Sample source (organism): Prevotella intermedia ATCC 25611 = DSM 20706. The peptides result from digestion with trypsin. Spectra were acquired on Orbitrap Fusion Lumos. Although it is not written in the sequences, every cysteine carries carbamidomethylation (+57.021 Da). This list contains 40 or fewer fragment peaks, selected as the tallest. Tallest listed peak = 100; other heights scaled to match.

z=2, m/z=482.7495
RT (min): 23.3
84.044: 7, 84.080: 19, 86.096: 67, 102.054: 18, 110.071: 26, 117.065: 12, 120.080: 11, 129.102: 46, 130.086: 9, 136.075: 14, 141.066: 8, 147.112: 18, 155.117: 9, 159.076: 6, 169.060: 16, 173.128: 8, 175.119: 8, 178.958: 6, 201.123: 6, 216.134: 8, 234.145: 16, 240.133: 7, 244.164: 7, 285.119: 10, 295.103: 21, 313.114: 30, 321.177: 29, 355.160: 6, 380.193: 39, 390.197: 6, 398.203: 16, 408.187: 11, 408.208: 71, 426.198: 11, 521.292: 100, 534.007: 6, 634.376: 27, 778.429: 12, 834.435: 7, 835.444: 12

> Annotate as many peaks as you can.
y1 +K = 147.11, y2 +S = 234.15, y3 +S = 321.18, y4 +S = 408.21, y5 +I = 521.29, y6 +I = 634.38, y8 +GS = 778.43, y9 +G = 835.44, y1-H2O = 129.10, y1-NH3 = 130.09, y2-H2O = 216.13, y4-H2O = 390.20, b2-H2O = 169.06, b4-H2O = 313.11, b5-H2O = 426.20, a1 = 102.05, a2 = 159.08, SI-CO internal = 173.13, SI internal = 201.12, imm(E-H2O) = 84.04, imm(K-NH3) = 84.08, imm(L/I) = 86.10

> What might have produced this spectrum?
EGGSIISSSK (confidence 99%)

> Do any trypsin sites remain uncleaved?
Missed sites: 0.

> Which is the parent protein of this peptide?
Multifunctional fusion protein (secD, A0A2G8I9Q0), residues 808 to 817; it is shared, with other genes numbering 1.

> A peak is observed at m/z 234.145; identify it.
It is y2 at m/z 234.145: the last 2 residues (SK), charge 1+.